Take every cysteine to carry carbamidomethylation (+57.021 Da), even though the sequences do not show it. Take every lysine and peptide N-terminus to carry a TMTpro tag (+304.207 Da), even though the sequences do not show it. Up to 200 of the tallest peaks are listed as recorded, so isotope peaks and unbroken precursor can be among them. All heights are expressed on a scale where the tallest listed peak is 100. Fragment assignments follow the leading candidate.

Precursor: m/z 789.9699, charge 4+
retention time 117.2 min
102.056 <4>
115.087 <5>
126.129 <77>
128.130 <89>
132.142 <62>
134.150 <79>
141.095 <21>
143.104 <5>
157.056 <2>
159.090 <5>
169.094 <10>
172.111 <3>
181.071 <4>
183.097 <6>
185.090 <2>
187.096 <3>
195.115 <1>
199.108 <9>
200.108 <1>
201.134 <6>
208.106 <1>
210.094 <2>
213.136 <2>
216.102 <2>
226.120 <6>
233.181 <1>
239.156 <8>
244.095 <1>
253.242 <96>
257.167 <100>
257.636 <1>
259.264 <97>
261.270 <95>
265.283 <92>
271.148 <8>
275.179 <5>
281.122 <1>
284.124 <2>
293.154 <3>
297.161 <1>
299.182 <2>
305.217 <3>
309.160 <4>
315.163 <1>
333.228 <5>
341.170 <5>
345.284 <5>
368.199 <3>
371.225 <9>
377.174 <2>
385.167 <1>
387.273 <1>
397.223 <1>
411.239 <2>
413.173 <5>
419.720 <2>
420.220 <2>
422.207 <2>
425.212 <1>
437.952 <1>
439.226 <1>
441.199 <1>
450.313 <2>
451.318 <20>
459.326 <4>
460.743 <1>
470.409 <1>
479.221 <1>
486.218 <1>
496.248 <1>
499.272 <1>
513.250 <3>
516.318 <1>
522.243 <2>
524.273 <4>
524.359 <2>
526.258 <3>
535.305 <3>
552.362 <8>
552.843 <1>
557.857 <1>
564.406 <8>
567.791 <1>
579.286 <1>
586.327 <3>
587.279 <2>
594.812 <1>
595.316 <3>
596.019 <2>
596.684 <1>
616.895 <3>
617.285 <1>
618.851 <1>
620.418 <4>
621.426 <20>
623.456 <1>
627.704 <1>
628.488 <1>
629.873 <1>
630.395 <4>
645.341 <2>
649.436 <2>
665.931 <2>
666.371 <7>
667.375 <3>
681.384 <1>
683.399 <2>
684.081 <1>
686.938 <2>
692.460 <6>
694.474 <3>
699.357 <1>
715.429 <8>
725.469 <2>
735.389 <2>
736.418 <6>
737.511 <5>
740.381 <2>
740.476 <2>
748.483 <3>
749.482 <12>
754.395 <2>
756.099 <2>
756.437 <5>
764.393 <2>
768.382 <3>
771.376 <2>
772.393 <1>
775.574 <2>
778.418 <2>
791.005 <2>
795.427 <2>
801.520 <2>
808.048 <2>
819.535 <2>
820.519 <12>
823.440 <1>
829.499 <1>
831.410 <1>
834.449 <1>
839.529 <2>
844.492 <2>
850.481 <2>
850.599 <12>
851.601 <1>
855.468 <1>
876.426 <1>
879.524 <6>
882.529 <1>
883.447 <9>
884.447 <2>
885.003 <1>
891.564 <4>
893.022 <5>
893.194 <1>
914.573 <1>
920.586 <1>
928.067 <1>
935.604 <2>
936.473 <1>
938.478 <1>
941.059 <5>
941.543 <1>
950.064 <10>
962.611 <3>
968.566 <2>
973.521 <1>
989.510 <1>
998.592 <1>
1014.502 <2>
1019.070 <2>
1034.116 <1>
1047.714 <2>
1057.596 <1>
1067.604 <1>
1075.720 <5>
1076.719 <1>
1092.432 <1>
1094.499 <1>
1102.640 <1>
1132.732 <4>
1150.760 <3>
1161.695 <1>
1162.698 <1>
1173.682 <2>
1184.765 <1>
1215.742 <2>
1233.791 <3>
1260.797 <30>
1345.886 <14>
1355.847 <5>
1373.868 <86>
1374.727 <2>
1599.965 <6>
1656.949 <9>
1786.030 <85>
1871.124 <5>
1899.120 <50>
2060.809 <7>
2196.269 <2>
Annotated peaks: y1 (451.318), y2 (564.406), y3 (621.426), y4 (692.460), y5 (749.482), y6 (820.519), y7 (891.564), y10 (1161.695), y11²⁺ (629.873), b1 (737.511), b2 (850.599), b4 (1075.720), b5 (1132.732), b6 (1260.797), b7 (1373.868), b9 (1599.965), b11 (1786.030), b12 (1899.120), b12²⁺ (950.064), b13²⁺ (998.592), b14²⁺ (1034.116), b5-H2O²⁺ (557.857), b7-H2O (1355.847), b11-NH3²⁺ (885.003), b12-H2O²⁺ (941.059), b12-NH3²⁺ (941.543), a4 (1047.714), a7 (1345.886), a12 (1871.124), PEG internal (284.124), PAQAA internal (439.226), imm(E) (102.056), reporter ion (126.129), reporter ion (128.130), reporter ion (132.142), reporter ion (134.150), b2 iso1 (851.601), b4 iso1 (1076.719), y10 iso1 (1162.698)
Proposed sequence: KLPQGQLPEGELPAQAAAGAGIK
How sure: 99%
Runners-up: none found
Modified residues: only the fixed ones; Molecular formula: C123[13C]21H241N31[15N]6O40; Precursor mass error: +0.5 ppm; Intensity explained: 45%; Cleavages seen: 18 of 22; Source protein: Protein AHNAK2 isoform X2 (Ahnak2, A0A9J7FZR3); Precursor neutral mass: 3155.850 Da; Order not shown by the fragments: P3-Q4, P8-E9, G10-E11, Q15-A16

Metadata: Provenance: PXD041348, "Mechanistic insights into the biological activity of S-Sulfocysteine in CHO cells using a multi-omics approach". The specimen is from Cricetulus griseus. Sample conditions: run type: fraction series; strain: CHO-K1 GS; material: cells; extract: tryptic peptides, high pH reversed-phase fraction; fraction: fraction 3. Cleavage enzyme: trypsin. What were the spectra measured on? timsTOF Pro.